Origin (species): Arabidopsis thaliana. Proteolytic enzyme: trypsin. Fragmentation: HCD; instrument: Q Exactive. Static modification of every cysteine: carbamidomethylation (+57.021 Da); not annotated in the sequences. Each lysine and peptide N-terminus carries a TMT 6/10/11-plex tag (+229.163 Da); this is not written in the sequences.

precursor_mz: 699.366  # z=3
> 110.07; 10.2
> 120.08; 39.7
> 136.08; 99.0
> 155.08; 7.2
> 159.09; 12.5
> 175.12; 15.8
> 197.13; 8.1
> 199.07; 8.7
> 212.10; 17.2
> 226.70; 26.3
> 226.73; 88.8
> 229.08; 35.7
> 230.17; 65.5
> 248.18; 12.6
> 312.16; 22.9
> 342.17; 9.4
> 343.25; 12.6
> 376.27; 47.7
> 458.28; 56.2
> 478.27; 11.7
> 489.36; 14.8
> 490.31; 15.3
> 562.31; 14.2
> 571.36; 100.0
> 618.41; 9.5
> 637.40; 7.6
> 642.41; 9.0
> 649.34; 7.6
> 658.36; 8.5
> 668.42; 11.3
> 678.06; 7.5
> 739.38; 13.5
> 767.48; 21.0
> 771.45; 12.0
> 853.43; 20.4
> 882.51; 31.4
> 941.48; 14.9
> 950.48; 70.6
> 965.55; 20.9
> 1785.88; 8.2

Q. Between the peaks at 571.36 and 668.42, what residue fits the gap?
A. The match is proline (P): gap 97.06, residue mass 97.05.

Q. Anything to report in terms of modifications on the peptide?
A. The answer is no.

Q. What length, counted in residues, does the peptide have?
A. 16 residues long.

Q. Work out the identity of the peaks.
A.
  175.12 y1
  478.27 y4
  739.38 y6
  853.43 y7
  950.48 y8
  343.25 b1
  458.28 b2
  571.36 b3
  668.42 b4
  767.48 b5
  882.51 b6
  965.55 b7-H2O
  197.13 internal PV
  212.10 internal PN
  312.16 internal PVD
  120.08 Imm-F
  136.08 Imm-Y
  230.17 cleaved tag

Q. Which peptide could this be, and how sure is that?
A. LDLPVDTYPNFNFVGR
Conf.: very likely

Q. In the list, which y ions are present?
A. y1, y4, y6, y7 and y8.

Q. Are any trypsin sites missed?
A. No, none.